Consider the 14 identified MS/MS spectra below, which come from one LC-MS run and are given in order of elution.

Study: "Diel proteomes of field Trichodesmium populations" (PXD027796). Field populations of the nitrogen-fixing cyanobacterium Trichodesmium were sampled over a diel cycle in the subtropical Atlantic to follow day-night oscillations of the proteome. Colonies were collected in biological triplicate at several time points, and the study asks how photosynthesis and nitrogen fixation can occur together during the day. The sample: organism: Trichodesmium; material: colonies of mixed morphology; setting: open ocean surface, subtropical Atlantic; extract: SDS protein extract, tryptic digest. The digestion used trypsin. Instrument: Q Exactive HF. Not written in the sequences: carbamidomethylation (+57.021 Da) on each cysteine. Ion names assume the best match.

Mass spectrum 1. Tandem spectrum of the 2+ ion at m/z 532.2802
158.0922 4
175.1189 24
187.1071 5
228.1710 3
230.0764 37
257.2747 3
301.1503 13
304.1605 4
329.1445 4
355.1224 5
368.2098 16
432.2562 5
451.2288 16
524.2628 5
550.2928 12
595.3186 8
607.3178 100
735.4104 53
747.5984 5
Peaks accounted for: 607.3178: y5; 735.4104: y6; 230.0764: b3; 175.1189: y1; 451.2288: y3; 368.2098: y6^2+; 301.1503: a4; 550.2928: y4; 595.3186: b7-H2O; 432.2562: internal-KGVF; 158.0922: y1-NH3; 329.1445: b4; 304.1605: y2; 228.1710: internal-VK
Best match: GGDVKGVFER
Estimated confidence: 0.99
Error: +0.0 ppm
Measured neutral mass: 1062.546 Da

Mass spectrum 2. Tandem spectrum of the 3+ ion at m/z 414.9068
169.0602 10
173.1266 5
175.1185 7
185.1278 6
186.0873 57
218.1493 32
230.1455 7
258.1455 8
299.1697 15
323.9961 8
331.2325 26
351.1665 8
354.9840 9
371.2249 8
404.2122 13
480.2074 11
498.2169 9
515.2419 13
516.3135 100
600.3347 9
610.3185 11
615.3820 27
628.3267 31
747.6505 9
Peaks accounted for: 516.3135: y5; 186.0873: internal-GQ; 218.1493: y2; 628.3267: b5; 615.3820: y6; 331.2325: y3; 299.1697: internal-GQI; 515.2419: b4; 610.3185: b5-H2O; 600.3347: a5; 498.2169: b4-NH3; 258.1455: b2; 230.1455: y4^2+; 185.1278: internal-IA
Best match: KEEQLVGQIAK
Estimated confidence: 0.99
Error: +0.5 ppm
Measured neutral mass: 1241.699 Da

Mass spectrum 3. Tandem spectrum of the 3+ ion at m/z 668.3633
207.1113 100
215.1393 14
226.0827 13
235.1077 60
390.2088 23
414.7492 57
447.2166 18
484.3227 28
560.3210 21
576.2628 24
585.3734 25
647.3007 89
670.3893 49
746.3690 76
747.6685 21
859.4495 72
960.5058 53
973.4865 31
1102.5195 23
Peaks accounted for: 647.3007: y6; 746.3690: y7; 859.4495: y8; 414.7492: b7^2+; 960.5058: y9; 670.3893: b12-NH3^2+; 484.3227: b4; 585.3734: b5; 576.2628: y5; 447.2166: y4; 215.1393: internal-IT
Best match: RITITKDNTTIVAEGNEK
Estimated confidence: 0.99
Error: -0.7 ppm
Measured neutral mass: 2002.068 Da

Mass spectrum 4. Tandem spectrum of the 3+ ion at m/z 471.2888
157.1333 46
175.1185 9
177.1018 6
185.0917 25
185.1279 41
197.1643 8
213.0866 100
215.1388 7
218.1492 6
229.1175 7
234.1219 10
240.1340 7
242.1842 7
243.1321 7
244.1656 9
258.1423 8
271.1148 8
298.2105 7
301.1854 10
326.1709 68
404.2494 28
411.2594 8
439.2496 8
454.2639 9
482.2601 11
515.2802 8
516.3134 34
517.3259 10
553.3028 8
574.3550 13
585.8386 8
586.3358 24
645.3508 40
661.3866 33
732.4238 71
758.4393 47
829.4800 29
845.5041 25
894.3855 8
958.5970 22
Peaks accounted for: 732.4238: y7; 326.1709: internal-PDL; 661.3866: y6; 404.2494: y3; 845.5041: y8; 958.5970: y9; 574.3550: y5; 454.2639: b4; 258.1423: y2-H2O; 585.8386: y11^2+; 298.2105: internal-LIA; 242.1842: b2
Best match: LKPDLIASGIKEK
Estimated confidence: 0.99
Error: -0.0 ppm
Measured neutral mass: 1410.845 Da

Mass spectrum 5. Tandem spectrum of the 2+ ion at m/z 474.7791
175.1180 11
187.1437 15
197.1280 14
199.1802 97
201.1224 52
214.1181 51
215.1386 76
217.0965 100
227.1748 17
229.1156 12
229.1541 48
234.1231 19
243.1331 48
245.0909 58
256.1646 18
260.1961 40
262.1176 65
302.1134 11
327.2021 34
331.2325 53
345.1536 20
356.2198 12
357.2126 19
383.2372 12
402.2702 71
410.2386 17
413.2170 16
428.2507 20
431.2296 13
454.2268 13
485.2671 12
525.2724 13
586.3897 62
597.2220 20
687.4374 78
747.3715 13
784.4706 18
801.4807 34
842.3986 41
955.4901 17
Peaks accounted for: 687.4374: y7; 402.2702: y4; 262.1176: b2; 586.3897: y6; 245.0909: b2-NH3; 331.2325: y3; 214.1181: internal-AAA; 260.1961: y2; 801.4807: y8; 327.2021: internal-LAAA; 345.1536: b3-H2O; 357.2126: internal-TLAA; 234.1231: a2; 256.1646: internal-LAA
Best match: FNTLAAALK
Estimated confidence: 0.99
Error: -0.4 ppm
Measured neutral mass: 947.544 Da

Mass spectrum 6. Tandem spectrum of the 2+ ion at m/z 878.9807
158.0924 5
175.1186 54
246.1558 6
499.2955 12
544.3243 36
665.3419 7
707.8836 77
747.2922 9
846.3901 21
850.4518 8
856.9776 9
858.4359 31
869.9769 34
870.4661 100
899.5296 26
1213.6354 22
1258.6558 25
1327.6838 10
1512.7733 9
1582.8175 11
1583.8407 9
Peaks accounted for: 870.4661: precursor-NH3^2+; 707.8836: y12^2+; 175.1186: y1; 544.3243: y5; 869.9769: precursor-H2O^2+; 858.4359: b7; 899.5296: y8; 1258.6558: y11; 1213.6354: b10; 499.2955: b4; 1582.8175: b14; 1327.6838: b11; 1512.7733: y13-NH3; 246.1558: y2; 158.0924: y1-NH3
Best match: KVDRETELIENLAAR
Estimated confidence: 0.99
Error: -0.6 ppm
Measured neutral mass: 1755.947 Da

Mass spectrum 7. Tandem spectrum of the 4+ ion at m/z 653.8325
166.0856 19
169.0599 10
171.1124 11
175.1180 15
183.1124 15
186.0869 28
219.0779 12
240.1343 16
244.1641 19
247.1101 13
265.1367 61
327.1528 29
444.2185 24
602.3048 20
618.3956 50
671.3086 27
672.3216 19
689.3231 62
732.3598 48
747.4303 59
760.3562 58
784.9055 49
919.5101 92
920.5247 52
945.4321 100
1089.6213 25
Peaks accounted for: 945.4321: b10; 919.5101: y8; 689.3231: b7; 747.4303: y6; 760.3562: b8; 618.3956: y5; 784.9055: y14^2+; 732.3598: a8; 186.0869: internal-GQ; 671.3086: b7-H2O; 1089.6213: y10; 444.2185: b4; 175.1180: y1; 247.1101: internal-VM[+15.9949]; 219.0779: internal-M[+15.9949]A; 171.1124: internal-GL
Best match: RGETASSAGQVM[+15.9949]AFNGLTAETLTKR
Estimated confidence: 0.90
Error: -0.6 ppm
Measured neutral mass: 2611.301 Da

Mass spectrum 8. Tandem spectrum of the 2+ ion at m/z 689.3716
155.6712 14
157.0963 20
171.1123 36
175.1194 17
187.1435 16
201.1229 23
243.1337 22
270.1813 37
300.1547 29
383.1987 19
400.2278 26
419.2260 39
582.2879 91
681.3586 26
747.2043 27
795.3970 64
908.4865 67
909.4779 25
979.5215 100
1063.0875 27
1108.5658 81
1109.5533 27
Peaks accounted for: 979.5215: y10; 582.2879: y6; 1108.5658: y11; 908.4865: y9; 795.3970: y8; 419.2260: y5; 270.1813: b3; 171.1123: internal-GI; 300.1547: internal-GIE; 681.3586: y7; 201.1229: y2-NH3; 243.1337: internal-IE; 157.0963: b2
Best match: VGIEALNVYGGSAK
Estimated confidence: 0.99
Error: -1.0 ppm
Measured neutral mass: 1376.729 Da

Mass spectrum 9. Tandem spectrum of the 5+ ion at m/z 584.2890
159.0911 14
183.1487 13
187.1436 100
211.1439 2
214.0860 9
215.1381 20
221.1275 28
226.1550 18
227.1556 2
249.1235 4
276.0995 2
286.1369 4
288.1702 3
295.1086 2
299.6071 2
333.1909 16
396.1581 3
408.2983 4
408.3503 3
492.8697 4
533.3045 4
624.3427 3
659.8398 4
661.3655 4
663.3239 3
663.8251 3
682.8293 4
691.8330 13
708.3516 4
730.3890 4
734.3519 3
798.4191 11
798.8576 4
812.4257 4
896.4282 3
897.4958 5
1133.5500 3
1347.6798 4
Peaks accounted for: 187.1436: a2; 221.1275: internal-TF-CO; 215.1381: b2; 226.1550: internal-PK; 333.1909: y2; 159.0911: imm(W); 183.1487: internal-PI-CO; 691.8330: y12^2+; 798.4191: y6; 897.4958: y7; 249.1235: internal-TF; 533.3045: y4; 682.8293: y12-H2O^2+; 661.3655: y5; 396.1581: internal-TFM[+15.9949]; 663.8251: y11^2+ isotope; 663.3239: y11^2+; 227.1556: internal-PK isotope; 295.1086: internal-FM[+15.9949]; 211.1439: internal-PI
Best match: TITFM[+15.9949]PKPIFNDNGSGM[+15.9949]HVHQSIWK
Estimated confidence: 0.90
Error: +1.2 ppm
Measured neutral mass: 2916.409 Da

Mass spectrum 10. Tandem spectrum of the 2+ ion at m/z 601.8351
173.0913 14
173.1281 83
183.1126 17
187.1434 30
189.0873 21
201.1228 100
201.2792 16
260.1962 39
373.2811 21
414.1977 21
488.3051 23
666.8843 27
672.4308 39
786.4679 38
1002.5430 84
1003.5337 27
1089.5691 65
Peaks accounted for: 201.1228: b2; 1002.5430: y9; 173.1281: a2; 1089.5691: y10; 672.4308: y6; 260.1962: y2; 786.4679: y7; 488.3051: y4; 373.2811: y3; 414.1977: internal-NALD; 183.1126: b2-H2O
Best match: LSSENALDILK
Estimated confidence: 0.99
Error: +0.2 ppm
Measured neutral mass: 1201.656 Da

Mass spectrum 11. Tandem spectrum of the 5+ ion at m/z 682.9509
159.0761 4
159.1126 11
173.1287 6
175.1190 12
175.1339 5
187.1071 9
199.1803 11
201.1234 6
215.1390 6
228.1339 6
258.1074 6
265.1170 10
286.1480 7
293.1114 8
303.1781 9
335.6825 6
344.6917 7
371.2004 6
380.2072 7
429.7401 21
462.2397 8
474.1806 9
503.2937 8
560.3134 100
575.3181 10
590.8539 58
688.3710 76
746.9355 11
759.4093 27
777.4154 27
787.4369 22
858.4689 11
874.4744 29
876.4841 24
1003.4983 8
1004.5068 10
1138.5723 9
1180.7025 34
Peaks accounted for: 560.3134: y5; 688.3710: y6; 874.4744: y8; 787.4369: y7; 175.1190: y1; 159.1126: internal-SV-CO; 575.3181: b5; 1004.5068: y9 isotope; 187.1071: internal-SV; 303.1781: y2; 462.2397: b4; 1003.4983: y9; 503.2937: y4; 286.1480: y2-NH3; 344.6917: y6^2+; 173.1287: internal-LS-CO; 335.6825: y6-H2O^2+; 201.1234: internal-LS; 228.1339: internal-VQ; 159.0761: internal-AS
Best match: M[+15.9949]KSVLSTTVASADLAGRFPSGSDLESVQGSLQR
Estimated confidence: 0.90
Error: +1.0 ppm
Measured neutral mass: 3409.718 Da

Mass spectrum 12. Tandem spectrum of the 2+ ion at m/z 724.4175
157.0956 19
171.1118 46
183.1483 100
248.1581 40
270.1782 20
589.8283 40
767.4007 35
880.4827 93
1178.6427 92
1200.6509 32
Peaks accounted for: 880.4827: y7; 1178.6427: y10; 171.1118: b2; 248.1581: y2; 589.8283: y10^2+; 767.4007: y6; 1200.6509: b11; 270.1782: b3; 157.0956: internal-VG
Best match: GLVGQIISRFETK
Estimated confidence: 0.90
Error: +0.7 ppm
Measured neutral mass: 1446.820 Da

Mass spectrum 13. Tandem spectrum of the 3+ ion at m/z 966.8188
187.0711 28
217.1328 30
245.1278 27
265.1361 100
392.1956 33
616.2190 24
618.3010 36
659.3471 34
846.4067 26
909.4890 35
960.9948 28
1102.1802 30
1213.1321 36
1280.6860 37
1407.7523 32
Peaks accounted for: 1213.1321: y23^2+; 909.4890: y8; 659.3471: y6; 392.1956: internal-PFF; 217.1328: internal-PF-CO; 187.0711: b2; 960.9948: y19^2+; 245.1278: internal-PF
Best match: ADEGTPFFIGAGTNIQDGVVIHGLEQGR
Estimated confidence: 0.90
Error: +1.3 ppm
Measured neutral mass: 2897.435 Da

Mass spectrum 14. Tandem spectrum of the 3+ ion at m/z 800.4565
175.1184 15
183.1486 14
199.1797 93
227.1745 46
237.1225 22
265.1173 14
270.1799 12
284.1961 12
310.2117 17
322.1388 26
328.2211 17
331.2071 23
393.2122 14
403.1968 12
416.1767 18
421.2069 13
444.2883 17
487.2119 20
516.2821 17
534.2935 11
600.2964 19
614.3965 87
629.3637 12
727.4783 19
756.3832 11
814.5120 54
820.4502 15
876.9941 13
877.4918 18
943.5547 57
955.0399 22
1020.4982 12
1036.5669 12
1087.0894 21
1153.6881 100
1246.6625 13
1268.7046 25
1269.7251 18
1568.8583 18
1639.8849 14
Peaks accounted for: 1153.6881: y11; 199.1797: a2; 614.3965: y6; 943.5547: y9; 814.5120: y8; 227.1745: b2; 322.1388: internal-TYG; 1268.7046: y12; 331.2071: y3; 955.0399: y19^2+; 237.1225: internal-TY-CO; 1087.0894: y21^2+; 727.4783: y7; 1568.8583: y15; 877.4918: y17^2+ isotope; 416.1767: internal-GDKD; 444.2883: y4; 310.2117: b3-H2O; 328.2211: b3; 175.1184: y1; 820.4502: y16^2+; 1639.8849: y16; 265.1173: internal-TY; 876.9941: y17^2+; 421.2069: internal-TYGV; 1246.6625: b12; 629.3637: b6-H2O; 284.1961: internal-VLA; 1036.5669: y20^2+; 270.1799: internal-GVL
Best match: LITYGVLAGDKDPIESIGLIGVR
Estimated confidence: 0.99
Error: +0.2 ppm
Measured neutral mass: 2398.348 Da